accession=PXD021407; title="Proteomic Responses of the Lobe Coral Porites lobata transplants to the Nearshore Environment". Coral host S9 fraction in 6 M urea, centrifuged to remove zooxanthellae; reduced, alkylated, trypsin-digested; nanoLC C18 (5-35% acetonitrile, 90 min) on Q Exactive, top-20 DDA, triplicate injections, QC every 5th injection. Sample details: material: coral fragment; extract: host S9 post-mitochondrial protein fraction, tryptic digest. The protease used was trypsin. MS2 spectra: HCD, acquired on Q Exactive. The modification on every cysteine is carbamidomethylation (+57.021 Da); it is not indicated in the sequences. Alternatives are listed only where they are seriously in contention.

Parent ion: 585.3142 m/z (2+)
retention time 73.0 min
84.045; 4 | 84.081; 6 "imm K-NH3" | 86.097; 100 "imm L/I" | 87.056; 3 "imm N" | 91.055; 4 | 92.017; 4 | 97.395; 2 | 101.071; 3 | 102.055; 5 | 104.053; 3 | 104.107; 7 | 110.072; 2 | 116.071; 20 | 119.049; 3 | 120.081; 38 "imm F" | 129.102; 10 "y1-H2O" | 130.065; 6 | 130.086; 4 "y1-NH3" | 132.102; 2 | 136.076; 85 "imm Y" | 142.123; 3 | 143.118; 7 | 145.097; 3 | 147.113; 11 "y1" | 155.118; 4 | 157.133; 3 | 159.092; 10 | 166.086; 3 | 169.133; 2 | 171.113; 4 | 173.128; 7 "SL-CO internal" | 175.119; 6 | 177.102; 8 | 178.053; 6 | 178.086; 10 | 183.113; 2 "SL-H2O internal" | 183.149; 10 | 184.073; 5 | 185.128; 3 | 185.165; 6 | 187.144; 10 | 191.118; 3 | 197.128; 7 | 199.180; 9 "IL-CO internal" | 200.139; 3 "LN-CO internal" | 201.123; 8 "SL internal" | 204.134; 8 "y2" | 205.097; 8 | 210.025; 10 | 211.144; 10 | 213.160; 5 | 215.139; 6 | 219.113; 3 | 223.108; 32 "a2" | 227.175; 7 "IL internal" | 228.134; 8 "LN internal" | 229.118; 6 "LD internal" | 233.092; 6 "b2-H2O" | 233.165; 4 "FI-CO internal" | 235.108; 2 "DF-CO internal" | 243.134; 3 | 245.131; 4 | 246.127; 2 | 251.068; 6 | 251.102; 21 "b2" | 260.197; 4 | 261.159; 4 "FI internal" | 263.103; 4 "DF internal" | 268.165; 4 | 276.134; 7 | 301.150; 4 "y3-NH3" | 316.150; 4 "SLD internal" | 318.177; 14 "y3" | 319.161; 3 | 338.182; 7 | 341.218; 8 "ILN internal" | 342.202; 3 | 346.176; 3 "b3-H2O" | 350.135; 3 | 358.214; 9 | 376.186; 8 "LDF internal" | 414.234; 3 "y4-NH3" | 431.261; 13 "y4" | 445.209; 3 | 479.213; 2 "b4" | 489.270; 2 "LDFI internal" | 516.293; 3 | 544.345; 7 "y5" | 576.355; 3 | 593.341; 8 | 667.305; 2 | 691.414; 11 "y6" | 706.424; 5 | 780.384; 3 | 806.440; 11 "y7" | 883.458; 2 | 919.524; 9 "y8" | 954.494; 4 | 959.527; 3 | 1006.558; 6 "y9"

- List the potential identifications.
  YSLDFILNGK, probability 99%

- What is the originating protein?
  L-tryptophan decarboxylase PsiD-like domain-containing protein (PLOB_00027308, A0ABN8NT26), residues 283 to 292.

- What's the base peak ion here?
  The annotation at m/z 86.097 is imm L/I, which stands for the immonium ion of leucine or isoleucine.

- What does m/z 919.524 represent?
  The peak at m/z 919.524 is the ion y8, which here means the last 8 residues (LDFILNGK), charge 1+.